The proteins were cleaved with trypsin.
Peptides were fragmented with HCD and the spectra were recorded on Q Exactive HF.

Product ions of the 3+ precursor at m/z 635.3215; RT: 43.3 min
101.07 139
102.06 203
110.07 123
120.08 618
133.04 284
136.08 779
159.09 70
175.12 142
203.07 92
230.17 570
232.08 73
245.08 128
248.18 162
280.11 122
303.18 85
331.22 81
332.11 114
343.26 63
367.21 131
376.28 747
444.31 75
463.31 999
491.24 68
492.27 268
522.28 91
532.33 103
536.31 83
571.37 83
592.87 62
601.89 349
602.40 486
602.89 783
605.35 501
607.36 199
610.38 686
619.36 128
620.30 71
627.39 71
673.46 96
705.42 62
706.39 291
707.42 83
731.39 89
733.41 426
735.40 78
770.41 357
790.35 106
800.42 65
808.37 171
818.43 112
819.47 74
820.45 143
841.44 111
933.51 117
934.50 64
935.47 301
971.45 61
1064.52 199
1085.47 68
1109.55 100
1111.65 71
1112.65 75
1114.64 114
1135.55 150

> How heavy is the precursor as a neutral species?
The expression (m/z − 1.00728) × 3 evaluates to 1902.943 Da.

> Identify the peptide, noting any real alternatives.
(+229.16)-TC(+57.02)ESTYNLSSPFLR
Estimated confidence: 0.99

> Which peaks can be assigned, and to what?
102.06 imm E; 120.08 imm F; 133.04 imm C(cam); 136.08 imm Y; 175.12 y(1); 230.17 intact tag; 331.22 b(1); 491.24 b(2); 532.33 y(4); 619.36 y(5); 620.30 b(3); 706.39 y(6); 790.35 b(5)-H2O; 808.37 b(5); 819.47 y(7); 933.51 y(8); 971.45 b(6); 1085.47 b(7)

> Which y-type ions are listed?
y1, y4, y5, y6, y7 and y8.

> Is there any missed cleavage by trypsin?
No missed sites.

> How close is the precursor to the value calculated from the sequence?
Expected m/z 635.3189; deviation +4.1 ppm.

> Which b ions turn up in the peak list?
b1, b2, b3, b5, b6 and b7.